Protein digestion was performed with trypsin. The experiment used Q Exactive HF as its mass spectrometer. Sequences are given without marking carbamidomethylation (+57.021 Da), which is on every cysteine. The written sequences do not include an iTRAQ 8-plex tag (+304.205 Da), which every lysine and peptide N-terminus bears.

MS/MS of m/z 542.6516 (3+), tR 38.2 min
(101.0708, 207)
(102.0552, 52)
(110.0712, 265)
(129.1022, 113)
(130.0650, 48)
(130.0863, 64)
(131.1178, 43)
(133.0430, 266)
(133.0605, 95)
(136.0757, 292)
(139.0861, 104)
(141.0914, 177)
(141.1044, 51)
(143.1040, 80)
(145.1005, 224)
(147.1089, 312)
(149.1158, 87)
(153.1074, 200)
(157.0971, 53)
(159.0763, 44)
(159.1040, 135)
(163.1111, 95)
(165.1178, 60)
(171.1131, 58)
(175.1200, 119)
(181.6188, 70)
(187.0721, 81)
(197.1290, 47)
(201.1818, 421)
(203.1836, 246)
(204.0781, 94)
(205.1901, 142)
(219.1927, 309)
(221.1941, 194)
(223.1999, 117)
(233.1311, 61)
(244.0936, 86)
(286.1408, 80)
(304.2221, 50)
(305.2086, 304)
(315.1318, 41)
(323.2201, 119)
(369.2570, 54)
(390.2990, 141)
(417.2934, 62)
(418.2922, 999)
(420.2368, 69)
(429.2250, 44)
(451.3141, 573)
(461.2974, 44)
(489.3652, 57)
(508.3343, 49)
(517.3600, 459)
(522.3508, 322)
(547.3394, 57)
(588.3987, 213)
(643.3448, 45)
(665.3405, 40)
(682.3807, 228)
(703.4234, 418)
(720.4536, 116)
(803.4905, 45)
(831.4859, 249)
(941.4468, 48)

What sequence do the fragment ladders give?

For the precursor at m/z 542.6516 in charge state 3+, the neutral mass is 1624.933 Da.

y series (read from the C-terminus; start 19.018, water plus a proton):
y1 451.3141: +432.2963 = K(+304.21)
y2 522.3508: +71.0367 = A
y3 682.3807: +160.0299 = C(+57.02)
From the last y ion to the whole peptide (MH+): 943.56 = residues not identified by this step

Reading from the N-terminal end, the b series starts at a proton (1.007):
b1 418.2922: +417.2849 = L/I with the terminal +304.21
b2 517.3600: +99.0678 = V
b3 588.3987: +71.0387 = A
b4 703.4234: +115.0247 = D
b5 831.4859: +128.0625 = Q

From b 831.4859, y 682.3807 and the neutral mass: 113.08 = L/I

We match the spectrum to IVADQLCAK, calculated mass 1624.943 Da. Telling L from I takes more than these masses.

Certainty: firm, 99%
Peak assignments: imm(Q) at 101.0708, imm(C(cam)) at 133.0430, tag ion at 305.2086, a1 at 390.2990, b1 at 418.2922, y1 at 451.3141, a2 at 489.3652, b2 at 517.3600, y2 at 522.3508, b3 at 588.3987, y3 at 682.3807, b4 at 703.4234, a5 at 803.4905, b5 at 831.4859